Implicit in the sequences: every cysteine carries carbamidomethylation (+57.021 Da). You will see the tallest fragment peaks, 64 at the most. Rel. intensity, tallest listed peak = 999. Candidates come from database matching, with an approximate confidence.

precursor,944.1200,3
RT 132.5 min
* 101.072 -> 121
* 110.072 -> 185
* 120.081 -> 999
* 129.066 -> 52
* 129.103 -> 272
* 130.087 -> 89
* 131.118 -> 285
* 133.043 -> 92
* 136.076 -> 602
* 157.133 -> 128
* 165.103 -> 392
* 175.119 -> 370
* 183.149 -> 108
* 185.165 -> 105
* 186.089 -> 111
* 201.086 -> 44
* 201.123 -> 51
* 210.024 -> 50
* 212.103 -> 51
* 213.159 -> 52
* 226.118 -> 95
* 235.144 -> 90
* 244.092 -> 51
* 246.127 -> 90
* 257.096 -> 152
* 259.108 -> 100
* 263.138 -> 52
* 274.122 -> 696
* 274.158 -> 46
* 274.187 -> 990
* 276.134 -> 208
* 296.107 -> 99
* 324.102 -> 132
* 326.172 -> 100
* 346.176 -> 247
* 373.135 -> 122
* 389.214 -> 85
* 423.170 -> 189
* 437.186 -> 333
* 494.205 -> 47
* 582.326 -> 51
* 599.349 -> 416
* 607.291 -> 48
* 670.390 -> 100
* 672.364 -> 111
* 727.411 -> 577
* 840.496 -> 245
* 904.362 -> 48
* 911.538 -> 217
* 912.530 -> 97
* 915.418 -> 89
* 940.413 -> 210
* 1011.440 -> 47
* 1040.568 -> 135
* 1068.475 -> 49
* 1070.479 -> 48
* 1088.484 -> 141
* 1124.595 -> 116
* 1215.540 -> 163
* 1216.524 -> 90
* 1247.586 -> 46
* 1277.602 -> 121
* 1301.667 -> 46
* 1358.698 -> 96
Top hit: FQPAREGEAGGDAGQGGGFEALGAPLDVR as its M+1 isotope, 70%; FQPAREGEAGGDAGQ[Deamidated]GGGFEALGAPLDVR, 15%
The extra dalton could be deamidation or an isotope peak.
Protein: Kelch repeat and BTB domain-containing protein 11 (KBTBD11, O94819)
Fragment assignments for the leading candidate:
* 101.072 -> 121 <imm. Q>
* 110.072 -> 185 <n/a>
* 120.081 -> 999 <imm. F>
* 129.066 -> 52 <AG internal>
* 129.103 -> 272 <n/a>
* 130.087 -> 89 <n/a>
* 131.118 -> 285 <n/a>
* 133.043 -> 92 <n/a>
* 136.076 -> 602 <n/a>
* 157.133 -> 128 <n/a>
* 165.103 -> 392 <n/a>
* 175.119 -> 370 <y1>
* 183.149 -> 108 <n/a>
* 185.165 -> 105 <n/a>
* 186.089 -> 111 <GQ internal>
* 201.086 -> 44 <EA internal>
* 201.123 -> 51 <n/a>
* 210.024 -> 50 <n/a>
* 212.103 -> 51 <n/a>
* 213.159 -> 52 <n/a>
* 226.118 -> 95 <QP internal>
* 235.144 -> 90 <n/a>
* 244.092 -> 51 <GDA internal>
* 246.127 -> 90 <n/a>
* 257.096 -> 152 <n/a>
* 259.108 -> 100 <b2-NH3>
* 263.138 -> 52 <n/a>
* 274.122 -> 696 <n/a>
* 274.158 -> 46 <n/a>
* 274.187 -> 990 <y2>
* 276.134 -> 208 <b2>
* 296.107 -> 99 <n/a>
* 324.102 -> 132 <n/a>
* 326.172 -> 100 <PLD internal>
* 346.176 -> 247 <n/a>
* 373.135 -> 122 <n/a>
* 389.214 -> 85 <y3>
* 423.170 -> 189 <n/a>
* 437.186 -> 333 <n/a>
* 494.205 -> 47 <n/a>
* 582.326 -> 51 <n/a>
* 599.349 -> 416 <y5>
* 607.291 -> 48 <n/a>
* 670.390 -> 100 <y6>
* 672.364 -> 111 <n/a>
* 727.411 -> 577 <y7>
* 840.496 -> 245 <y8>
* 904.362 -> 48 <n/a>
* 911.538 -> 217 <y9>
* 912.530 -> 97 <n/a>
* 915.418 -> 89 <b8>
* 940.413 -> 210 <n/a>
* 1011.440 -> 47 <n/a>
* 1040.568 -> 135 <y10>
* 1068.475 -> 49 <n/a>
* 1070.479 -> 48 <n/a>
* 1088.484 -> 141 <n/a>
* 1124.595 -> 116 <n/a>
* 1215.540 -> 163 <b12>
* 1216.524 -> 90 <n/a>
* 1247.586 -> 46 <n/a>
* 1277.602 -> 121 <y27(2+)>
* 1301.667 -> 46 <y13>
* 1358.698 -> 96 <y14>

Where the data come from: Source organism: Homo sapiens. Recorded for this sample: material: peripheral blood mononuclear cells; treatment: inflammatory stimulation plus dexamethasone; extract: cytoplasmic proteins. Enzymatic digestion was performed using trypsin. How were the ions fragmented? By HCD.